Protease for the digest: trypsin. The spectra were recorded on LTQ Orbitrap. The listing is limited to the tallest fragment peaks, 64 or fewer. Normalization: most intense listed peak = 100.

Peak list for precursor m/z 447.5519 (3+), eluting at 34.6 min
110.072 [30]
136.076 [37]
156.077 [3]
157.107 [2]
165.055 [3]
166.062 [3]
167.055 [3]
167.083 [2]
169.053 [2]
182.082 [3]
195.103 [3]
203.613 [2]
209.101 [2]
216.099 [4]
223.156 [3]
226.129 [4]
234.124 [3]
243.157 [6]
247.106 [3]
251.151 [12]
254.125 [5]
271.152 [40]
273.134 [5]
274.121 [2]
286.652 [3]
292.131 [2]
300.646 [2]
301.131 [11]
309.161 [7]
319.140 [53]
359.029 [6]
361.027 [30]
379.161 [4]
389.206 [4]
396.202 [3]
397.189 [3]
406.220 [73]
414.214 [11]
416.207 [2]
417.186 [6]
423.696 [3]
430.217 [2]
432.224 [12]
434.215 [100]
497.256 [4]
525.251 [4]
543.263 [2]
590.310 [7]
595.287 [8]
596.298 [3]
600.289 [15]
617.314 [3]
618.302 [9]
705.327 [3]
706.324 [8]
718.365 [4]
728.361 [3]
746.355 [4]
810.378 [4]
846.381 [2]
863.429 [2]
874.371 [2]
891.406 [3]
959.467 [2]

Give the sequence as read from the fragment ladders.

A precursor at m/z 447.5519 with charge 3+ means a neutral mass of 1339.634 Da.

From the C-terminus, the y series, with water plus one proton (19.018) as its origin:
y1 182.082: +163.064 = Y
y2 319.140: +137.058 = H
y3 432.224: +113.084 = L/I
y4 595.287: +163.063 = Y
y6 810.378: +215.091 = a gap that could be N + T, or Q + S
What remains between the final y ion and the whole peptide (MH+)? 530.26 = a gap, left open

The b series is read from the N-terminus and starts from a proton (1.007):
b2 271.152: +270.145 = a gap that could be N + R
b3 434.215: +163.063 = Y
b5 618.302: +184.087 = a gap that could be P + S
b6 746.355: +128.053 = Q

The complement of y 810.378 lies 97.06 from b 434.215: P
The complement of y 810.378 lies 87.03 from b 618.302: S

These steps get as far as (270.145 Da)YPSQYLHY, leaving the gaps open. L is written for L/I.

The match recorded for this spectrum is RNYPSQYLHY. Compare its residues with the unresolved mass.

The gap of 270.145 is RN, calculated 270.144.
Peptide mass: 1339.631 Da (calculated).

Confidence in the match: almost certain, 99%
Assigned peaks:
m/z 110.072: immonium H
m/z 136.076: immonium Y
m/z 182.082: y1
m/z 216.099: internal SQ
m/z 223.156: internal LH-CO
m/z 243.157: a2
m/z 251.151: internal LH
m/z 254.125: b2-NH3
m/z 271.152: b2
m/z 292.131: internal QY
m/z 300.646: b5-H2O²⁺
m/z 301.131: y2-H2O
m/z 319.140: y2
m/z 379.161: internal SQY
m/z 406.220: a3
m/z 414.214: y3-H2O
m/z 416.207: b3-H2O
m/z 417.186: b3-NH3
m/z 432.224: y3
m/z 434.215: b3
m/z 595.287: y4
m/z 600.289: b5-H2O
m/z 618.302: b5
m/z 706.324: y5-NH3
m/z 718.365: a6
m/z 746.355: b6
m/z 810.378: y6
m/z 891.406: b7-H2O